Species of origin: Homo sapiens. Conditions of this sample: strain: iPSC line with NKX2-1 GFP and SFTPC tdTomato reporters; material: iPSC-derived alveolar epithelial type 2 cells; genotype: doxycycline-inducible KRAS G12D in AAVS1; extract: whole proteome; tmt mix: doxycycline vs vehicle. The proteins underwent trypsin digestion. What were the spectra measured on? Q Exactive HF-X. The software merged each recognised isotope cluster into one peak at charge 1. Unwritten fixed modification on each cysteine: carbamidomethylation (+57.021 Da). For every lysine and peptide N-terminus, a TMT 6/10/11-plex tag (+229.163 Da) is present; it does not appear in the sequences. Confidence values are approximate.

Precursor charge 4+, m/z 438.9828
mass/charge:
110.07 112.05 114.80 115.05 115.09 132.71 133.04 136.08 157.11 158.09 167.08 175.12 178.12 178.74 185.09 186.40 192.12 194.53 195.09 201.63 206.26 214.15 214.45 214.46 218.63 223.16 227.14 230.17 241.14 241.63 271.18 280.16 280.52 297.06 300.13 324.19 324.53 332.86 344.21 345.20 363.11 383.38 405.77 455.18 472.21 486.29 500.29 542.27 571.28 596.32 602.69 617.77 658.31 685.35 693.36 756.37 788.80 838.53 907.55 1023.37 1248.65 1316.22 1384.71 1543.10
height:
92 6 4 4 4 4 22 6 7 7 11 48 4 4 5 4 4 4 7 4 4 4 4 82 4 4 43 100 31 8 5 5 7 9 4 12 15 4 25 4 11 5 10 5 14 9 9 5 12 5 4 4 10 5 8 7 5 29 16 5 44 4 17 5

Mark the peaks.
175.12 y1+; 472.21 y3+; 571.28 y4+; 658.31 y5+; 344.21 b1+; 241.14 b2++; 838.53 b3+; 157.11 y1-H2O+; 158.09 y1-NH3+; 455.18 y3-NH3+; 110.07 imm(H); 133.04 imm(C(cam)); 230.17 tag ion

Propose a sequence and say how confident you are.
NHKCPSVCHR - secure, 99%

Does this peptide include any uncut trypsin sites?
Cleavage did not occur after K3; the total is 1.

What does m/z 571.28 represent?
At m/z 571.28: y4+, corresponding to the last 4 residues (VCHR), charge 1+.

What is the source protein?
NF-X1-type zinc finger protein NFXL1 (NFXL1, Q6ZNB6), residues 505 to 514.

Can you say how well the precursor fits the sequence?
Calculation gives m/z 438.9842, hence an error of -3.2 ppm.